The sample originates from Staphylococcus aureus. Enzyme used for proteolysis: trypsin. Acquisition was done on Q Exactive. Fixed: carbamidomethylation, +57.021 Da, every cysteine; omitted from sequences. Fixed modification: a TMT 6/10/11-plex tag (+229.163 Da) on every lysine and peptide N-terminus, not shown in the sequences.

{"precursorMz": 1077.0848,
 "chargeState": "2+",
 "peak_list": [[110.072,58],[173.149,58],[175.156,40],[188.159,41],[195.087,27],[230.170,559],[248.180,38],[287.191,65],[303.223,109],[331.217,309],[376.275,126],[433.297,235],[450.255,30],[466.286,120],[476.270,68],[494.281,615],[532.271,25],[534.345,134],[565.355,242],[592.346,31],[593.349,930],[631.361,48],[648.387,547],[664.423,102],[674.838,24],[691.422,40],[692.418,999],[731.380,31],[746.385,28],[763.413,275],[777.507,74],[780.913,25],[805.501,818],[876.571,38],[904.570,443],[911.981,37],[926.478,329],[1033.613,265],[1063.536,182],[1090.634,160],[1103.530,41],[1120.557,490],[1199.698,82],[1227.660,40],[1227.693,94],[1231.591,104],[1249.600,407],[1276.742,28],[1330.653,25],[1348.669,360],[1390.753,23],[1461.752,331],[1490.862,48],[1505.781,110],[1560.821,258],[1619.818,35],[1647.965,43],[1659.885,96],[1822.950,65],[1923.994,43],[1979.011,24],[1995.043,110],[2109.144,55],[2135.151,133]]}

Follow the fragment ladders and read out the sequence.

The precursor at m/z 1077.0848, charge 2+, has a neutral mass of 2152.155 Da.

y ions read from the C-terminal end; the starting point is water plus a proton (19.018):
y1 376.275: +357.257 = K(+229.16)
y2 433.297: +57.022 = G
y3 534.345: +101.048 = T
y4 648.387: +114.042 = N
y5 763.413: +115.026 = D
y6 926.478: +163.065 = Y
y7 1063.536: +137.058 = H
y8 1120.557: +57.021 = G
y9 1249.600: +129.043 = E
y10 1348.669: +99.069 = V
y11 1461.752: +113.083 = L/I
y12 1560.821: +99.069 = V
y13 1659.885: +99.064 = V
y14 1822.950: +163.065 = Y
Final y -> MH+: 330.21 = T with the terminal +229.16

In the b series, reading runs from the N-terminus and begins at a proton (1.007):
b1 331.217: +330.210 = T with the terminal +229.16
b2 494.281: +163.064 = Y
b3 593.349: +99.068 = V
b4 692.418: +99.069 = V
b5 805.501: +113.083 = L/I
b6 904.570: +99.069 = V
b7 1033.613: +129.043 = E
b8 1090.634: +57.021 = G
b9 1227.693: +137.059 = H
b10 1390.753: +163.060 = Y
b11 1505.781: +115.028 = D
b12 1619.818: +114.037 = N
Between the last b ion and the whole peptide (MH+ - H2O): 515.33 = a stretch of undetermined residues

Spectrum assigned to TYVVLVEGHYDNTGK (calc. 2152.157 Da). Note that the steps do not separate L from I.

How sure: 99%
Peak identities: 110.07 immonium H; 195.09 int. GH; 230.17 intact tag; 303.22 a1; 331.22 b1; 376.28 y1; 433.30 y2; 466.29 a2; 476.27 b2-H2O; 494.28 b2; 532.27 y7^2+; 534.35 y3; 565.36 a3; 593.35 b3; 631.36 y4-NH3; 648.39 y4; 664.42 a4; 674.84 y10^2+; 692.42 b4; 731.38 y11^2+; 746.39 y5-NH3; 763.41 y5; 777.51 a5; 780.91 y12^2+; 805.50 b5; 876.57 a6; 904.57 b6; 911.98 y14^2+; 926.48 y6; 1033.61 b7; 1063.54 y7; 1090.63 b8; 1103.53 y8-NH3; 1120.56 y8; 1199.70 a9; 1227.69 b9; 1231.59 y9-H2O; 1249.60 y9; 1330.65 y10-H2O; 1348.67 y10; 1390.75 b10; 1461.75 y11; 1505.78 b11; 1560.82 y12; 1619.82 b12; 1659.89 y13; 1822.95 y14